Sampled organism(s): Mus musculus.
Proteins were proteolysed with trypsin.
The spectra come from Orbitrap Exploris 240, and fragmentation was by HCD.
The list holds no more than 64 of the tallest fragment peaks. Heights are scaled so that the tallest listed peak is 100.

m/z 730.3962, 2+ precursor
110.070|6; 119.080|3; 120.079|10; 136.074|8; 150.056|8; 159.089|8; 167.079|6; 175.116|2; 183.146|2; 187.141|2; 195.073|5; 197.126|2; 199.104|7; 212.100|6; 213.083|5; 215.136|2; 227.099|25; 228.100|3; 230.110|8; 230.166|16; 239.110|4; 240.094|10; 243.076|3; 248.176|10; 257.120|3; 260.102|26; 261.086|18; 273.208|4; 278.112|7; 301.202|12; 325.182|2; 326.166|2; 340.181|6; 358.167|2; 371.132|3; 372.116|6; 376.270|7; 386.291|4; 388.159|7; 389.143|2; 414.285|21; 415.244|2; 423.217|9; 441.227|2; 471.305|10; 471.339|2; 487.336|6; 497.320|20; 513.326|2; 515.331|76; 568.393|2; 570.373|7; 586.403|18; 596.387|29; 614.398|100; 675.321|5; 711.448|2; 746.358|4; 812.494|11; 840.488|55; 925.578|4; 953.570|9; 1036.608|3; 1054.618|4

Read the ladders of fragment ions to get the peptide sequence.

The precursor m/z of 730.3962 at charge 2+ translates to a neutral mass of 1458.778 Da.

Start at 1.007 (a proton) and follow the b series from the N-terminus:
b1 301.202: +300.195 = A with the terminal +229.16
b2 414.285: +113.083 = L/I
b3 515.331: +101.046 = T
b4 614.398: +99.067 = V
b5 711.448: +97.050 = P
b6 840.488: +129.040 = E
b7 953.570: +113.082 = L/I
b8 1054.618: +101.048 = T
Spacing between the final b ion and MH+ minus water: 387.16 = unidentified residues

Combined: (+229.16)-ALTVPELT[gap 387.16]. These steps give only the mass of each gap. L = Leu or Ile.

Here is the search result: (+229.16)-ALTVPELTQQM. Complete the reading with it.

QQM weighs 387.158, for the gap of 387.16.
Calculated mass 1458.796 Da; observed 1458.778 Da.

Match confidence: high, 99%
Labelled peaks: 150.056 [y_1+] | 187.141 [internal LT-CO] | 197.126 [internal VP] | 199.104 [internal PE-CO] | 212.100 [internal TQ-H2O] | 215.136 [internal LT] | 227.099 [internal PE] | 228.100 [internal PE isotope] | 230.110 [internal TQ] | 230.166 [intact tag] | 257.120 [internal QQ] | 260.102 [y_2-H2O+] | 261.086 [y_2-NH3+] | 273.208 [a_1+] | 278.112 [y_2+] | 301.202 [b_1+] | 326.166 [internal VPE] | 340.181 [internal PEL] | 358.167 [internal TQQ] | 386.291 [a_2+] | 388.159 [y_3-H2O+] | 389.143 [y_3-NH3+] | 414.285 [b_2+] | 441.227 [internal PELT] | 487.336 [a_3+] | 497.320 [b_3-H2O+] | 515.331 [b_3+] | 586.403 [a_4+] | 596.387 [b_4-H2O+] | 614.398 [b_4+] | 711.448 [b_5+] | 812.494 [a_6+] | 840.488 [b_6+] | 925.578 [a_7+] | 953.570 [b_7+] | 1036.608 [b_8-H2O+] | 1054.618 [b_8+]